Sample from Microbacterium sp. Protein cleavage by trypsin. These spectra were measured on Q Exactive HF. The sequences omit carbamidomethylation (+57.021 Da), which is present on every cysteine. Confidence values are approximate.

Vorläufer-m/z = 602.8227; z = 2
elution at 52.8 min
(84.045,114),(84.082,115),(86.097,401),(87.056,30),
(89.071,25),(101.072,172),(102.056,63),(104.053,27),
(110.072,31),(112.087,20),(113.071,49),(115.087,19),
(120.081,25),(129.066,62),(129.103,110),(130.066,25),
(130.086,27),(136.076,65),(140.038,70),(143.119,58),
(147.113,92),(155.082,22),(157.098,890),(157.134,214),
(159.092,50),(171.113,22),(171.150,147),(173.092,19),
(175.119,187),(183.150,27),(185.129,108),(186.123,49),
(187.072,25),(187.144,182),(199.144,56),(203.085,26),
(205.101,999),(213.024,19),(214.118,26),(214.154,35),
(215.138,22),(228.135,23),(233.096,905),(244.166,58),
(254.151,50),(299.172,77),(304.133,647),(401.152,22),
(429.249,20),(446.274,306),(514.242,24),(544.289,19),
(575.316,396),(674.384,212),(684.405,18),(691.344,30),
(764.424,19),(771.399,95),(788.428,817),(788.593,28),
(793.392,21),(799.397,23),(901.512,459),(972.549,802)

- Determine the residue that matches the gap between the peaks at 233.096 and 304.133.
  The interval measures 71.037 and matches alanine (A), residue mass 71.037.

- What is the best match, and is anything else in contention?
  TMAINVEGTLR
Reliability: high

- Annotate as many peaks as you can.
  immonium E-H2O at 84.045 | immonium L/I at 86.097 | immonium N at 87.056 | immonium E at 102.056 | immonium M at 104.053 | immonium R-NH3 at 112.087 | internal AI-CO at 157.134 | y1 at 175.119 | internal AI at 185.129 | internal NV-CO at 186.123 | internal EG at 187.072 | internal TL-CO at 187.144 | internal MA at 203.085 | a2 at 205.101 | internal NV at 214.118 | internal TL at 215.138 | internal IN at 228.135 | b2 at 233.096 | internal AIN at 299.172 | b3 at 304.133 | y4-NH3 at 429.249 | y4 at 446.274 | y5 at 575.316 | y6 at 674.384 | y7-NH3 at 771.399 | y7 at 788.428 | y8 at 901.512 | y9 at 972.549

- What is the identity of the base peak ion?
  At m/z 205.101 the ion is a2, which denotes the first 2 residues (TM), charge 1+, minus CO.

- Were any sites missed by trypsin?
  Zero.

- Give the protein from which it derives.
  3-isopropylmalate dehydratase large subunit (leuC, A0ACD4B1P6, Microbacterium maritypicum), residues 177 to 187.